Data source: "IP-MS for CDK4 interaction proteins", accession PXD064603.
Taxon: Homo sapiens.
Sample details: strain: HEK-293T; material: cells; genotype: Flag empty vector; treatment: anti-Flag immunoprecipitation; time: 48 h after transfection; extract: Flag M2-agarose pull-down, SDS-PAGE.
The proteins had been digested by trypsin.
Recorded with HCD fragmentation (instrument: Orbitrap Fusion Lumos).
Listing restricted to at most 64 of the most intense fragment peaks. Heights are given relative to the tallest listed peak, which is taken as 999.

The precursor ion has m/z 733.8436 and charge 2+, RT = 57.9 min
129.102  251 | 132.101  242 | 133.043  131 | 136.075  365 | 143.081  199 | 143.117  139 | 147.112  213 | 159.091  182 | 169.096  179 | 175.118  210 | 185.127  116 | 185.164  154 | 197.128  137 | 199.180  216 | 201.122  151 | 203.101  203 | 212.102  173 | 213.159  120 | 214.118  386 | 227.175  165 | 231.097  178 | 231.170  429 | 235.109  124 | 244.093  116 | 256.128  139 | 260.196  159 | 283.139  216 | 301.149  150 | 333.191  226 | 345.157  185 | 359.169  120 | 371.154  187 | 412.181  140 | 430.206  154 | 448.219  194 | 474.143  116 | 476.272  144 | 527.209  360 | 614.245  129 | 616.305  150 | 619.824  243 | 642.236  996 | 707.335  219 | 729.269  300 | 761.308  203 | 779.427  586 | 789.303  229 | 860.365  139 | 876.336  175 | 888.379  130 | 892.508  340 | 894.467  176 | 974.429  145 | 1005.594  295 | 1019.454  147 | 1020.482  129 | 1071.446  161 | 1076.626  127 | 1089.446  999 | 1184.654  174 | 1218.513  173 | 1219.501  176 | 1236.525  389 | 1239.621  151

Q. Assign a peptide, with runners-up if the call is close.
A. AAAFSPADQDDFVI, probability 98%

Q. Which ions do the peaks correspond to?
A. 132.101 is y1, 231.170 is y2, 1019.454 is y9, 143.081 is b2, 214.118 is b3, 448.219 is b5, 616.305 is b7, 974.429 is b10, 1089.446 is b11, 1236.525 is b12, 213.159 is y2-H2O, 430.206 is b5-H2O, 1071.446 is b11-H2O, 1218.513 is b12-H2O, 1219.501 is b12-NH3, 256.128 is int. SPA, 371.154 is int. SPAD, 412.181 is int. PADQ, 474.143 is int. DQDD, 527.209 is int. PADQD, 642.236 is int. PADQDD

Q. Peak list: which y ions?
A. y1, y2 and y9.

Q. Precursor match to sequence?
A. Against the calculated m/z of 733.8435, the error is +0.1 ppm.

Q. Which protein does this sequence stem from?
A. SH3 domain-binding protein 4 (SH3BP4, Q9P0V3), residues 950 to 963.

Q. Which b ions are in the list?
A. b2, b3, b5, b7, b10, b11 and b12.